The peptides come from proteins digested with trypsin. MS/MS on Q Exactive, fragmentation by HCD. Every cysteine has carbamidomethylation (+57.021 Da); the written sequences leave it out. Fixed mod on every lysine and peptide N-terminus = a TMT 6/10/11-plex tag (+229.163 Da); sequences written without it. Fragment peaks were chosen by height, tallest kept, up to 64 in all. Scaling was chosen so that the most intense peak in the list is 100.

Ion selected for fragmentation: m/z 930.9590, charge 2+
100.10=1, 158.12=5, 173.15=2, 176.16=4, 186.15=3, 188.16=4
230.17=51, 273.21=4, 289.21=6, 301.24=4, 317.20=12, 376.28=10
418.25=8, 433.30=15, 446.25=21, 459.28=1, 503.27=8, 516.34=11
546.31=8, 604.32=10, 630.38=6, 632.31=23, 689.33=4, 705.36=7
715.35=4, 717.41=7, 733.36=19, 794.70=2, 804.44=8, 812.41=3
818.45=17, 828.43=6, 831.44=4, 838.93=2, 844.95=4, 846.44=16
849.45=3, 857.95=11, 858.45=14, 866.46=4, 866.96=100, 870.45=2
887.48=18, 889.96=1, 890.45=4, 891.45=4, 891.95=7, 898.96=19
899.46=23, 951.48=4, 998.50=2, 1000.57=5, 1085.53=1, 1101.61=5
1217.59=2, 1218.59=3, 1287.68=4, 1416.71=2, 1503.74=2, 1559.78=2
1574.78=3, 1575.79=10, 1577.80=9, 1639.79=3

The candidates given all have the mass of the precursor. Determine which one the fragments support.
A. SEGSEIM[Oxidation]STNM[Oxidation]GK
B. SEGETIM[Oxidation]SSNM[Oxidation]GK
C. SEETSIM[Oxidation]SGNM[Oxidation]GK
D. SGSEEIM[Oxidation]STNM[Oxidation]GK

B.

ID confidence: 99%
Fragment matches: 230.17 tag ion, 289.21 a1, 317.20 b1, 376.28 y1, 418.25 a2, 433.30 y2, 446.25 b2, 503.27 b3, 516.34 y3-64, 604.32 a4, 630.38 y4-64, 632.31 b4, 705.36 a5, 715.35 b5-18, 717.41 y5-64, 733.36 b5, 804.44 y6-64, 818.45 a6, 828.43 b6-18, 846.44 b6, 898.96 precursor-64^2+, 899.46 precursor-64^2+ M+1, 951.48 y7-64, 1217.59 b10-64, 1218.59 b10-64 M+1